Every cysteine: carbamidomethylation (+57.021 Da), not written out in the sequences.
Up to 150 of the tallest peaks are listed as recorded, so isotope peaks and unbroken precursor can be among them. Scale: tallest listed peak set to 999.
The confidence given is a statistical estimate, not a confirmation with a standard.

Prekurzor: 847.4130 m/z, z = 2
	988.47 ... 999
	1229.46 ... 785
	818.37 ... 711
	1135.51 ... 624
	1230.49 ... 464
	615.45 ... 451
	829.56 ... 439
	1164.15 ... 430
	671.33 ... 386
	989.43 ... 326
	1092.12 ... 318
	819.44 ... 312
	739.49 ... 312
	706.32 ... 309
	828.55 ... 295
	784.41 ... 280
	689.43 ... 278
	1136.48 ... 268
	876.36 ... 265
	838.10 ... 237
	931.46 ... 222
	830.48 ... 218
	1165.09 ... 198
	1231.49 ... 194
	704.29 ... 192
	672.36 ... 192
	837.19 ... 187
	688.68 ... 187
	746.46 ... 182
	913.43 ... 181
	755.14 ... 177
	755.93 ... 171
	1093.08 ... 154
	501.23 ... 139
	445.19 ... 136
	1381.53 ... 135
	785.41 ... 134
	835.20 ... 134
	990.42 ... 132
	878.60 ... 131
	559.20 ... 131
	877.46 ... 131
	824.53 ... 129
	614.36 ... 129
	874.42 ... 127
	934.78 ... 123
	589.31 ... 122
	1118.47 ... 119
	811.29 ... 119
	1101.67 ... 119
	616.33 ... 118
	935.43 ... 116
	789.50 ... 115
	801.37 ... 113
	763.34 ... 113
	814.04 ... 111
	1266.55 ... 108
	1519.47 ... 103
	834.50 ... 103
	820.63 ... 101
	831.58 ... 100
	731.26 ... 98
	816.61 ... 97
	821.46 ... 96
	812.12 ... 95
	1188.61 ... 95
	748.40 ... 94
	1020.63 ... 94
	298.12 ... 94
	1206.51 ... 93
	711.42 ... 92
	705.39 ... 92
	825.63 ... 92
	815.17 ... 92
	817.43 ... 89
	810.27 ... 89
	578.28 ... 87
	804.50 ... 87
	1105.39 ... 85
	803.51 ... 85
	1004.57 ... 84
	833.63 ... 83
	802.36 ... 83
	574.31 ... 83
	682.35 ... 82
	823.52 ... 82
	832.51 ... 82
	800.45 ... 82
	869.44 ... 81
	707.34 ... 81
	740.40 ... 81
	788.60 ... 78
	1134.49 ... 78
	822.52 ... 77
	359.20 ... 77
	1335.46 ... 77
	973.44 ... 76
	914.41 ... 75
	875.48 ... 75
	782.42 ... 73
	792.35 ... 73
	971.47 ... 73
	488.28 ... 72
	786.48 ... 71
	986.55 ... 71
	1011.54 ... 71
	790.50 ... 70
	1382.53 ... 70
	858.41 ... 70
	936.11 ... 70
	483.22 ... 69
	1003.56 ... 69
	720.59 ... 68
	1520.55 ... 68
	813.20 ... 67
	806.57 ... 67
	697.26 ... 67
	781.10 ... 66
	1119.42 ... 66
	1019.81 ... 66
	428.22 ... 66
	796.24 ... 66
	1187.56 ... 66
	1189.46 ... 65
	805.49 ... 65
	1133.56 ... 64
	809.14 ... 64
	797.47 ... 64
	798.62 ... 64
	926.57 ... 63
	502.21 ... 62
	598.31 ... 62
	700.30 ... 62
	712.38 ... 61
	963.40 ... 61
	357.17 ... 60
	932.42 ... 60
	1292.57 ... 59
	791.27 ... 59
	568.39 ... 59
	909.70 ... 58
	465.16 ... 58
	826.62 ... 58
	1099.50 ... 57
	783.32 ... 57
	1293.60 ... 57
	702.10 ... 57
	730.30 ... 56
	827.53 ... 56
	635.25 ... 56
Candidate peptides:
1) ALQDMFGLNDTELAR | 99%
Modified residues: none
Calculated mass: 1692.8141 Da
Error: -1.6 ppm
Backbone bonds with an ion: 10 of 14
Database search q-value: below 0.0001
Order not fixed by the main ion series: A1-Q3, L13-R15
Peak annotations:
* 359.20 = y3
* 488.28 = y4
* 589.31 = y5
* 704.29 = y6
* 818.37 = y7
* 931.46 = y8
* 988.47 = y9
* 1135.51 = y10
* 568.39 = y10^2+
* 1266.55 = y11
* 1381.53 = y12
* 428.22 = b4
* 559.20 = b5
* 706.32 = b6
* 763.34 = b7
* 876.36 = b8
* 1105.39 = b10
* 1206.51 = b11
* 1335.46 = b12
* 801.37 = y7-17
* 913.43 = y8-18
* 971.47 = y9-17
* 1118.47 = y10-17
* 858.41 = b8-18
* 973.44 = b9-17
* 705.39 = y6 isotope
* 707.34 = b6 isotope
* 819.44 = y7 isotope
* 877.46 = b8 isotope
* 932.42 = y8 isotope
* 989.43 = y9 isotope
* 1119.42 = y10-17 isotope
* 1136.48 = y10 isotope
* 1382.53 = y12 isotope

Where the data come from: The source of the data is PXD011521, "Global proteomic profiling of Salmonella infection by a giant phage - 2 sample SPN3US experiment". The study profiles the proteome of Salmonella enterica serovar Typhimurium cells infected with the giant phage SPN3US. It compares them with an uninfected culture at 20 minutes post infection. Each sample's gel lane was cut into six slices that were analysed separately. Protease for the digest: trypsin. Recorded on LTQ Orbitrap Velos. Low-resolution MS/MS; allow 0.5 m/z on fragment masses.